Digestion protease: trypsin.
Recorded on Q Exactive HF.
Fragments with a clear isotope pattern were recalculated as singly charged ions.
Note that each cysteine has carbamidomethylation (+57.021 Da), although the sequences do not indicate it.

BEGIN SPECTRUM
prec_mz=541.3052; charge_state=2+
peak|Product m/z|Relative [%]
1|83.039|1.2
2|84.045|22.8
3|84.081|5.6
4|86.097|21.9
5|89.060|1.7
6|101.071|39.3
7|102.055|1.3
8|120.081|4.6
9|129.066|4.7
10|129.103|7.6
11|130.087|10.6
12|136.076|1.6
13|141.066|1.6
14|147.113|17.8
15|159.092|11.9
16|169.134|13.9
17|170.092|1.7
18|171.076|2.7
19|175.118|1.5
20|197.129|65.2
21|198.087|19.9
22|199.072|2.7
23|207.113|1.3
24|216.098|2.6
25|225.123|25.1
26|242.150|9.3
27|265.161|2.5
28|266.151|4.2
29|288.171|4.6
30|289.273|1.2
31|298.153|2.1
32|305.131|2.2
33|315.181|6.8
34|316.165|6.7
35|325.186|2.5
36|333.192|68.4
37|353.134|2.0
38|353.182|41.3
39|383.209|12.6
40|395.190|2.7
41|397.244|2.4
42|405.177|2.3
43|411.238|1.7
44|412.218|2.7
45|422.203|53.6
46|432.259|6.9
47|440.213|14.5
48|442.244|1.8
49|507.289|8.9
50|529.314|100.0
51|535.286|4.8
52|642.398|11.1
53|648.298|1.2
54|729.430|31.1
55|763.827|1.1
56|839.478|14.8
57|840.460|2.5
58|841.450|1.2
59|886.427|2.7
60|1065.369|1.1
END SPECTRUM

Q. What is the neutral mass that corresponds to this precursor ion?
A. From (m/z − 1.00728) × 2 we get 1080.596 Da.

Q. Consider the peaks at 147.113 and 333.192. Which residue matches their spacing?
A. Spacing 186.079 -> tryptophan (W), residue mass 186.079.

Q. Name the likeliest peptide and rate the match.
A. [Gln->pyro-Glu]-QLQSLPVWK, probability 0.99

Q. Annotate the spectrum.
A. [(84.05, "a1"), (84.08, "immonium K-NH3"), (86.10, "immonium L/I"), (101.07, "immonium Q"), (129.10, "y1-H2O"), (130.09, "y1-NH3"), (147.11, "y1"), (159.09, "immonium W"), (197.13, "a2"), (198.09, "internal-QS-H2O"), (207.11, "b2-H2O"), (216.10, "internal-QS"), (225.12, "b2"), (242.15, "internal-LQ"), (265.16, "y4 2+"), (315.18, "y2-H2O"), (316.17, "y2-NH3"), (325.19, "a3"), (333.19, "y2"), (353.18, "b3"), (383.21, "internal-PVW"), (397.24, "internal-SLPV"), (412.22, "a4"), (422.20, "b4-H2O"), (432.26, "y3"), (440.21, "b4"), (529.31, "y4"), (535.29, "b5-H2O"), (642.40, "y5"), (729.43, "y6"), (839.48, "y7-H2O"), (840.46, "y7-NH3")]

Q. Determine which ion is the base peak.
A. m/z 529.314 is assigned as y4, that is, the last 4 residues (PVWK), charge 1+.

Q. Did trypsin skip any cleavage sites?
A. No missed sites.